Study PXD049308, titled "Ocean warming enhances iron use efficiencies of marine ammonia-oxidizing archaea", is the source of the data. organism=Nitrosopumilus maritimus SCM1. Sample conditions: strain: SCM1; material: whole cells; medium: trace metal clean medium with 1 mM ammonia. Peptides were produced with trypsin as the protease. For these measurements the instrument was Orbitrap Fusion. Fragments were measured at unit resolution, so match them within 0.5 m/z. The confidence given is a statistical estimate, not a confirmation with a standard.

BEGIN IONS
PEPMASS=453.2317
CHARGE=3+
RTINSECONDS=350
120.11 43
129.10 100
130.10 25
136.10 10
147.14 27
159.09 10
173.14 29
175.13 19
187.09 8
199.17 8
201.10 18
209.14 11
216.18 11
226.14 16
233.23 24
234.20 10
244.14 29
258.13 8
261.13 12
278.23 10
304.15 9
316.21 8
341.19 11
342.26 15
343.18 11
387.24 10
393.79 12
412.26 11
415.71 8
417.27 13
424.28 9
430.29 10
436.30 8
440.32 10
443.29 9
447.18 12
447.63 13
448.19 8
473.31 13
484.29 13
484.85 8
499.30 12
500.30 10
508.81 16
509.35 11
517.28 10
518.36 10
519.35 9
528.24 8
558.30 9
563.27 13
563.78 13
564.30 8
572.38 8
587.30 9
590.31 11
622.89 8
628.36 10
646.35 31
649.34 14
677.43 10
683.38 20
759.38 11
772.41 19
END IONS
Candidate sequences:
- SKQEVHEEIMK (99%)
Chemical formula: C57H96N16O20S | Calculated mass: 1356.6708 Da | Precursor error: +1.9 ppm | Matched intensity: 25% | From protein: Probable thymidylate kinase (tmk, A9A2S6) | Residues: 175-185 | Order taken from the database: S1-K2, Q3-E4
Fragment ions:
- y1-H2O, 129.10
- y1, 147.14
- b2-NH3, 199.17
- b2, 216.18
- y2, 278.23
- a3 or y5-H2O(2+), 316.21
- y6(2+), 393.79
- y7(2+), 443.29
- b4, 473.31
- b8(2+), 484.29
- b5, 572.38
- y5, 649.34